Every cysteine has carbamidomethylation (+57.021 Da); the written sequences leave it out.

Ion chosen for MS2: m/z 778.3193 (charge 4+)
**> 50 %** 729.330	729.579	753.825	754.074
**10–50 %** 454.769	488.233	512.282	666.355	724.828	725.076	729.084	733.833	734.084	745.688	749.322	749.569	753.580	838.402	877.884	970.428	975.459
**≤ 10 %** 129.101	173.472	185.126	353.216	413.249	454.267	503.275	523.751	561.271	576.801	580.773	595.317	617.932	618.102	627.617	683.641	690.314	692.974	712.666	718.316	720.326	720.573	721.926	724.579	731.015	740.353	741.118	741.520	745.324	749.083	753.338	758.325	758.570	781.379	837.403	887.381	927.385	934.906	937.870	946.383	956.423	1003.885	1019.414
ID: R(+10)LHR(+10)IET(ph)DEEES(ph)CDNAHGDANQPAR(+10)
P(correct): 99%
Mods: a heavy SILAC label on R1, a heavy SILAC label on R4, phosphorylation on T7, phosphorylation on S12 and a heavy SILAC label on R25 | Intensity explained: 40% | Backbone bonds with an ion: 12 of 24
Peaks accounted for: {"185.126": "y1", "353.216": "y3", "413.249": "b6++", "454.769": "b7-H3PO4++", "488.233": "y9++", "512.282": "b8-H3PO4++", "523.751": "y10++", "561.271": "b8++", "576.801": "b9-H3PO4++", "580.773": "y11++", "595.317": "y5", "666.355": "y6", "690.314": "b10++", "753.825": "p-H3PO4++++", "754.074": "p-H3PO4++++ isotope", "781.379": "y7", "838.402": "y8", "946.383": "y17-H3PO4++", "975.459": "y9", "1003.885": "y18-H3PO4++", "1019.414": "b16-H3PO4++"}

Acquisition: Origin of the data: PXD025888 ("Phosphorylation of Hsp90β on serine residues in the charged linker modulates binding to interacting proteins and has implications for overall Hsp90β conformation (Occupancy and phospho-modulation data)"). Origin (species): Homo sapiens. Data acquired on Orbitrap Fusion.